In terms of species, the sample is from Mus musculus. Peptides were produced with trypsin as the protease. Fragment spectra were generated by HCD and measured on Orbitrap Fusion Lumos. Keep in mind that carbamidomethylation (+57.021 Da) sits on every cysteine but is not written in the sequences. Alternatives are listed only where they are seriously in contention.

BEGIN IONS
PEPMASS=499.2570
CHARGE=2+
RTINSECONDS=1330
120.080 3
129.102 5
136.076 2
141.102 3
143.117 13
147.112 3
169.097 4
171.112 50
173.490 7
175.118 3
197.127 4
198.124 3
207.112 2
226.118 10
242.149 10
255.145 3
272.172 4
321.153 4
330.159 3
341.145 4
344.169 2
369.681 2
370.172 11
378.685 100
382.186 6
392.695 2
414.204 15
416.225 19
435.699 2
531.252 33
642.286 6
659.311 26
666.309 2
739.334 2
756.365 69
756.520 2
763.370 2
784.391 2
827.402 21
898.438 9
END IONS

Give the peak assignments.
y(1) +R (175.118), y(2) +P (272.172), y(4) +GS (416.225), y(5) +D (531.252), y(6) +Q (659.311), y(6)++ (330.159), y(7) +P (756.365), y(7)++ (378.685), y(8) +A (827.402), y(8)++ (414.204), y(9) +A (898.438), b(2) +VA (171.112), b(3) +A (242.149), y(2)-NH3 (255.145), y(6)-NH3 (642.286), y(6)-H2O++ (321.153), y(7)-NH3 (739.334), y(7)-H2O++ (369.681), y(7)-NH3++ (370.172), a(2) (143.117), internal-AP-CO (141.102), internal-AP (169.097), internal-PQ-CO (198.124), internal-PQ (226.118), internal-PQD (341.145)

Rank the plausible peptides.
VAAPQDGSPR, probability 0.99

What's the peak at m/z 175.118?
The identity of the m/z 175.118 peak is y(1): the last residue (R), charge 1+.

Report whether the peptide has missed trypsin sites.
There are none.

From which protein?
Steroid receptor RNA activator 1 (Sra1, Q80VJ2), residues 41 to 50.